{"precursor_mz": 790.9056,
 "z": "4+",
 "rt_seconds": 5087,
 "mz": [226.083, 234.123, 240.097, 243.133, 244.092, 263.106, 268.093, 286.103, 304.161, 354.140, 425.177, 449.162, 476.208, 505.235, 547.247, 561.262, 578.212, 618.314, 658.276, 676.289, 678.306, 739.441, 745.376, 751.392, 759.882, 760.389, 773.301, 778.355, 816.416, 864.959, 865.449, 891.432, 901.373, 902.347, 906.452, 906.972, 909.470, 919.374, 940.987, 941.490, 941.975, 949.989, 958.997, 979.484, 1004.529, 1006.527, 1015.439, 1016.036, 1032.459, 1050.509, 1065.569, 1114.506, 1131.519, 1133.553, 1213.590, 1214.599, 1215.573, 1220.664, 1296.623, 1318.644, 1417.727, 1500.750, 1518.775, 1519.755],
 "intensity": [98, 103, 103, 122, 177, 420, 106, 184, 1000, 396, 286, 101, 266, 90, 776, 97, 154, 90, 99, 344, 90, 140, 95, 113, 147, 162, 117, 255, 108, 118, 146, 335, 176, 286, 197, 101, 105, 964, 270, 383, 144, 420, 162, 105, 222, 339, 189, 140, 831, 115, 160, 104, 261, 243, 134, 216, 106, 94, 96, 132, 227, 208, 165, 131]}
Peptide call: [Carbamyl]-SILQMSLDHHIVTPLTSLVIENEAGDER
How sure: 25%
Other possibilities: none of these, 75%
Identified fragments: [(226.083, "int(EN-18)"), (243.133, "int(IE)"), (244.092, "int(EN)"), (304.161, "y2"), (476.208, "y4"), (547.247, "y5"), (658.276, "y6-18"), (676.289, "y6"), (759.882, "b13^2+"), (760.389, "b13^2+ 13C"), (773.301, "y7-17"), (864.959, "b15^2+"), (901.373, "y8-18"), (902.347, "y8-17"), (906.972, "b16-17^2+"), (919.374, "y8"), (949.989, "b17-18^2+"), (958.997, "b17^2+"), (1006.527, "b18-18^2+"), (1015.439, "y9-17"), (1032.459, "y9"), (1050.509, "b9-18"), (1114.506, "y10-17"), (1131.519, "y10"), (1318.644, "b11"), (1417.727, "b12"), (1500.750, "b13-18"), (1518.775, "b13")]

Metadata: The sample was sourced from Homo sapiens. Proteins were proteolysed with trypsin. The mass spectrometer was Q Exactive HF.